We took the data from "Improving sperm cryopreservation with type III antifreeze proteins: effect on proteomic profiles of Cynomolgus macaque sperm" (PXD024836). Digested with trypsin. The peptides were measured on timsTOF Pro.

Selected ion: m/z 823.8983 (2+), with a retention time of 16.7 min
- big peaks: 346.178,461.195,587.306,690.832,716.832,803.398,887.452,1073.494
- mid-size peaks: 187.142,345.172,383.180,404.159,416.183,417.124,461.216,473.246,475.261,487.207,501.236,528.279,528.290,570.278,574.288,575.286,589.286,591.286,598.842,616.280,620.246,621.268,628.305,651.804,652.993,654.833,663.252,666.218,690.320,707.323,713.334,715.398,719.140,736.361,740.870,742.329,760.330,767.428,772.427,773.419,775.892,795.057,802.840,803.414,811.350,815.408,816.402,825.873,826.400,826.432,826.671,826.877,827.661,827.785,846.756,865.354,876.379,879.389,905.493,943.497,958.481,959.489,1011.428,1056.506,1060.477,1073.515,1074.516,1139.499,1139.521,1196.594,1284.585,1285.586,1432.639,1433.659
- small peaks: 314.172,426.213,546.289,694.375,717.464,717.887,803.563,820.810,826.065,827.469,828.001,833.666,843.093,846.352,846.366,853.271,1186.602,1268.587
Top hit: TIMDIDADGKPQTNK (confidence 99%)
Modified residues: none | Molecular formula: C68H115N19O26S | Precursor error: -9.8 ppm | Cleavages seen: 10 of 14 | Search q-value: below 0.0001 | Observed mass: 1645.782 Da | Residues whose order the peaks leave open: T1-I2, P11-Q12, T13-K15
Peaks accounted for: 187.142 = a2, 345.172 = y3-NH3, 346.178 = b3, 461.195 = b4, 546.289 = a5, 570.278 = y5-NH3, 574.288 = b5, 587.306 = y5, 715.398 = y6, 716.832 = y13++, 742.329 = b7-H2O, 772.427 = y7, 887.452 = y8, 958.481 = y9, 1056.506 = y10-NH3, 1060.477 = b10, 1073.515 = y10, 1074.516 = y10 isotope, 1139.521 = b11-H2O, 1186.602 = y11, 1268.587 = b12-NH3, 1284.585 = y12-NH3, 1285.586 = b12, 1432.639 = y13